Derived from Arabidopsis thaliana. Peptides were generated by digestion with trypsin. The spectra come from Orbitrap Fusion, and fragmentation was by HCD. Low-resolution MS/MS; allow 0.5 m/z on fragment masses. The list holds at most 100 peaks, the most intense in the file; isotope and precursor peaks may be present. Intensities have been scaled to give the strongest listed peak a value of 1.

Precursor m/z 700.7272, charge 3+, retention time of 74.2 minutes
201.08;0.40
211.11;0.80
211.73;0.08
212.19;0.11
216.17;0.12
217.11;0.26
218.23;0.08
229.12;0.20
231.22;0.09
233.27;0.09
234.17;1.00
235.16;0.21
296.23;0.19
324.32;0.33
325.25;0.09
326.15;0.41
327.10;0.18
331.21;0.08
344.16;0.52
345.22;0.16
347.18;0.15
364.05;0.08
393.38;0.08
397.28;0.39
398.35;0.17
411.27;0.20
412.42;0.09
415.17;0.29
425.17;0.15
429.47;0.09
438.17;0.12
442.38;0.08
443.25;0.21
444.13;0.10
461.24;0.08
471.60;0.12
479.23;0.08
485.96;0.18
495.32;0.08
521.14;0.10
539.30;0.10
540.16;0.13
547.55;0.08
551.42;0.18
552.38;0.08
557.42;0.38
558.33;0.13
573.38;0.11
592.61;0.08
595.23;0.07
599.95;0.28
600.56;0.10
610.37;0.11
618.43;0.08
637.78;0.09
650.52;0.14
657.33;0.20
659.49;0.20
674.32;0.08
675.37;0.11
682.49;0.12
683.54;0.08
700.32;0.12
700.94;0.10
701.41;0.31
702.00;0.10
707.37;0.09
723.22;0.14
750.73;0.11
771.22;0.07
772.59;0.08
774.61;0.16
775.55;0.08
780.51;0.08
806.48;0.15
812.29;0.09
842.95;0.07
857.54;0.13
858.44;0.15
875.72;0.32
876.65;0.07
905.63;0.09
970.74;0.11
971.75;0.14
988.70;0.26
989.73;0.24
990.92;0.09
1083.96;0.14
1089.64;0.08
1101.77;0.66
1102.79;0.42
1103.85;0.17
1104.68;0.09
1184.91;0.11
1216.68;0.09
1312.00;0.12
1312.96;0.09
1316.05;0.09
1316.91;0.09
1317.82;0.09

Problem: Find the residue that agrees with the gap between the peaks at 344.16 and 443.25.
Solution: Between the peaks lies a gap of 99.09, matching valine (V), for which the residue mass is 99.07.

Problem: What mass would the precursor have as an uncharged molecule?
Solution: 2099.160 Da [(m/z − 1.00728) × 3].

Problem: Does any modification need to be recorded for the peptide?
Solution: No modification to report.

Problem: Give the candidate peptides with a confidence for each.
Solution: EVDVPVVGGHAGVTILPLLSQ
Reliability: 99%

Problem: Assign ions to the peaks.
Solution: 201.08 (a2), 211.11 (b2-H2O), 216.17 (y2-H2O), 217.11 (y2-NH3), 229.12 (b2), 234.17 (y2), 326.15 (b3-H2O), 344.16 (b3), 347.18 (y3), 442.38 (y4-H2O), 443.25 (b4), 495.32 (b10++), 557.42 (y5), 558.33 (y5 isotope), 599.95 (b13-H2O++), 650.52 (b14-H2O++), 659.49 (b14++), 1089.64 (a12), 1216.68 (b13)